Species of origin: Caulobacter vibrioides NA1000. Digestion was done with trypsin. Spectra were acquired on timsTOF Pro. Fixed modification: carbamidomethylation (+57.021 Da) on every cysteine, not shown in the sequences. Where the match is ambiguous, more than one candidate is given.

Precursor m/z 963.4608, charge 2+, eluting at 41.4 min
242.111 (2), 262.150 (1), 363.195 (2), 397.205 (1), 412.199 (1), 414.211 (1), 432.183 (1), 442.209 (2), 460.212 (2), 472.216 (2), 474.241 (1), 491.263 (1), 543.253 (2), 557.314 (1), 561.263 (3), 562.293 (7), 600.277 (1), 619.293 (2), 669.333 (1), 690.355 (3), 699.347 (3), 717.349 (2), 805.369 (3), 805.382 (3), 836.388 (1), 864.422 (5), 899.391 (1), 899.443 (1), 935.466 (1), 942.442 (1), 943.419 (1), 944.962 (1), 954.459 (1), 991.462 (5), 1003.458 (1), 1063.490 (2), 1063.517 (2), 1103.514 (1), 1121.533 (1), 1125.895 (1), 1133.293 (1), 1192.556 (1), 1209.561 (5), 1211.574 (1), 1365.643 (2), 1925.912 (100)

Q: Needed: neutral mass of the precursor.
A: 1924.907 Da, the result of (m/z minus 1.00728) times 2.

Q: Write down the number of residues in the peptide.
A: Length: 19 residues.

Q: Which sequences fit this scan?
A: GPASFTGVFAWDQAGATSR
Assignment confidence: 0.99
Close rivals: none

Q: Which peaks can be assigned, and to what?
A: y2+ +SR = 262.15, y3+ +T = 363.20, y5+ +GA = 491.26, y6+ +A = 562.29, y7+ +Q = 690.36, y8+ +D = 805.38, y9+ +W = 991.46, y11+ +FA = 1209.56, y13+ +GV = 1365.64, b5+ = 460.21, b6+ +T = 561.26, b8+ +GV = 717.35, b9+ +F = 864.42, b10+ +A = 935.47, b11+ +W = 1121.53, y11-NH3+ = 1192.56, b5-H2O+ = 442.21, b6-H2O+ = 543.25, b7-H2O+ = 600.28, b8-H2O+ = 699.35, b11-H2O+ = 1103.51, parent-H2O++ = 954.46, parent+ = 1925.91

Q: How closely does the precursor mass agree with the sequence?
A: With a calculated m/z of 963.4607, the error comes to +0.1 ppm.

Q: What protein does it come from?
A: DctA-YdbH superfamily protein (CCNA_03665, A0A0H3CCS4), residues 770 to 788.